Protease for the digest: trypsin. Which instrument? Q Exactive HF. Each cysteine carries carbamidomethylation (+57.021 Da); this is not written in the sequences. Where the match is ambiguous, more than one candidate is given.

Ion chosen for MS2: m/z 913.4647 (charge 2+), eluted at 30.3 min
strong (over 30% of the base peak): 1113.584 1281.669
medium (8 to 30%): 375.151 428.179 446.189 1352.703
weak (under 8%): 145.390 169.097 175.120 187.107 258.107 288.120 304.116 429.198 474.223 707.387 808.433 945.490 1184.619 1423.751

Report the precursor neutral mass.
In daltons, 1824.915, from (m/z − 1.00728) × 2.

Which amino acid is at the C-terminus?
Arginine, i.e. R.

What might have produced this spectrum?
VSTDAAPAPAHTFSQGIR
Match probability: 99%
Next best: -

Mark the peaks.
[(175.120, "y(1)"), (707.387, "y(6)"), (808.433, "y(7)"), (945.490, "y(8)"), (1113.584, "y(10)"), (1184.619, "y(11)"), (1281.669, "y(12)"), (1352.703, "y(13)"), (1423.751, "y(14)"), (187.107, "b(2)"), (474.223, "b(5)"), (169.097, "b(2)-H2O"), (258.107, "int. DAA"), (288.120, "int. TDA"), (304.116, "int. STD"), (375.151, "int. STDA")]

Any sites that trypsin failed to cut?
No, none.